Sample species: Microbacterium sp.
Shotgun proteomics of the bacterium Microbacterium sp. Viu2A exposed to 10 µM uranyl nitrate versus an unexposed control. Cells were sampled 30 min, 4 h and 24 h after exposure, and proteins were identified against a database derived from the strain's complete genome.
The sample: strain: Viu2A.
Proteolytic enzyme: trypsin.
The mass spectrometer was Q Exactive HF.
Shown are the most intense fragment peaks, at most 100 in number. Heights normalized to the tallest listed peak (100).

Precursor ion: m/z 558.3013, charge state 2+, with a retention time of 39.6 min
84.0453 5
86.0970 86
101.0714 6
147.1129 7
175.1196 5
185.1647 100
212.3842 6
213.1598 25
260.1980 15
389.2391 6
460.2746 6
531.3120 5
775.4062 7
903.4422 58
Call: LVDEQAAELK (prob. 0.99)
Chemical formula: C48H82N12O18; Explained intensity: 95%; Bond coverage: 6 of 9
Peak labels: 147.1129 y1, 260.1980 y2, 389.2391 y3, 460.2746 y4, 531.3120 y5, 903.4422 y8, 213.1598 b2, 185.1647 a2, 84.0453 immonium E-H2O, 86.0970 immonium L/I, 101.0714 immonium Q